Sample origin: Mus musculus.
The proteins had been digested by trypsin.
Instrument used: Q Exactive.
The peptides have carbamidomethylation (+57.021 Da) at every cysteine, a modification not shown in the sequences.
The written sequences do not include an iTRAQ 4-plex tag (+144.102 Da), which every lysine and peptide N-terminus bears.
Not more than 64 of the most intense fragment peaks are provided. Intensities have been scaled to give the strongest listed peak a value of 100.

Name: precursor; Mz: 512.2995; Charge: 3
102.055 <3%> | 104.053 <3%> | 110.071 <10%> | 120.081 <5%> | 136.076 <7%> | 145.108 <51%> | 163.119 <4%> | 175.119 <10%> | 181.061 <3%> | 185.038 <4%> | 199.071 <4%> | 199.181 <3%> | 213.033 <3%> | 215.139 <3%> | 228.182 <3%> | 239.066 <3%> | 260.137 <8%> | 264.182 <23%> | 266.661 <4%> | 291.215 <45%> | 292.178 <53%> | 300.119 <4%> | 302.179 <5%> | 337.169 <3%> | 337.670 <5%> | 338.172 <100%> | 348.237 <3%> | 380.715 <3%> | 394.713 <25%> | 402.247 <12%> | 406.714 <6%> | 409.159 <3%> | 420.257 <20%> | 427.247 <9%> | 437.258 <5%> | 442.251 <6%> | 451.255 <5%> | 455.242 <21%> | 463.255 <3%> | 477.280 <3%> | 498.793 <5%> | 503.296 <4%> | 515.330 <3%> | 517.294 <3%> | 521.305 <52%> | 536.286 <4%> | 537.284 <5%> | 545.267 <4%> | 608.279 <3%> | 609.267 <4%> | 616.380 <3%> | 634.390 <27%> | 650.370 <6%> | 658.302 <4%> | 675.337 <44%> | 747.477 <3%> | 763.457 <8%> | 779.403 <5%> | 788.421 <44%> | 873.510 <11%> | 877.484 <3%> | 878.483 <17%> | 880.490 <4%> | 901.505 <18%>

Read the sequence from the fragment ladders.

The precursor has m/z 512.2995 and charge 3+, which gives a neutral mass of 1533.877 Da.

The y ions, taken from the C-terminus, build up from water plus a proton (19.018):
y1 291.215: +272.197 = K(+144.10)
y2 420.257: +129.042 = E
y3 521.305: +101.048 = T
y4 634.390: +113.085 = L/I
y5 747.477: +113.087 = L/I
How far from the last y ion to MH+? 787.41 = an unassigned stretch

Start at 1.007 (a proton) and follow the b series from the N-terminus:
b? 675.337: +674.330 = an unassigned stretch
b? 788.421: +113.084 = L/I
b? 901.505: +113.084 = L/I

Reading, N- to C-terminus: [674.330 Da]LLLTEK (unresolved stretches are given as masses). Read L as L or I.

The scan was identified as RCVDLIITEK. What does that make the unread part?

674.330: (itraq4)-RC(cam)VD, 674.329 by calculation
Calculated mass 1533.879 Da; observed 1533.877 Da.

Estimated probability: 99%
Assignments:
y1: 291.215
y2: 420.257
y3: 521.305
y4: 634.390
y5: 747.477
b4: 675.337
b4^2: 338.172
b5: 788.421
b5^2: 394.713
b6: 901.505
b6^2: 451.255
y2-H2O: 402.247
y3-H2O: 503.296
y4-H2O: 616.380
b6-H2O^2: 442.251
b7-H2O^2: 498.793
a6: 873.510
internal IT: 215.139
imm(E): 102.055
cleaved tag: 145.108